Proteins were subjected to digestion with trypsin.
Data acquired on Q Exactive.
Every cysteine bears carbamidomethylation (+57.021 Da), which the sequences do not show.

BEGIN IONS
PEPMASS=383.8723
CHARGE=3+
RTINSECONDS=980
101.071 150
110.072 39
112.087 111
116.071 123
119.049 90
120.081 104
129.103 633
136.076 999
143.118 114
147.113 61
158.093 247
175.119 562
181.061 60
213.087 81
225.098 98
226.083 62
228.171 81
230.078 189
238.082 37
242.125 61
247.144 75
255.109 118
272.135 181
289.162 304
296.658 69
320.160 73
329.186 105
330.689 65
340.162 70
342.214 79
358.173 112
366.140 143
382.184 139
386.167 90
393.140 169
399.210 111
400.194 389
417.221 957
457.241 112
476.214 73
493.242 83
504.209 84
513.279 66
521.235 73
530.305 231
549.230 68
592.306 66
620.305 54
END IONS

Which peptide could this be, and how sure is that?
* VKNDYLQNR (confidence 98%)

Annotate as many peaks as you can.
| m/z | ion |
|---|---|
| 101.071 | Imm-Q |
| 112.087 | Imm-R-17 |
| 136.076 | Imm-Y |
| 158.093 | y1-17 |
| 175.119 | y1 |
| 228.171 | b2 |
| 230.078 | internal ND |
| 272.135 | y2-17 |
| 289.162 | y2 |
| 342.214 | b3 |
| 358.173 | internal KND |
| 393.140 | internal NDY |
| 399.210 | y3-18 |
| 400.194 | y3-17 |
| 417.221 | y3 |
| 457.241 | b4 |
| 513.279 | y4-17 |
| 521.235 | internal KNDY |
| 530.305 | y4 |
| 592.306 | a5 |
| 620.305 | b5 |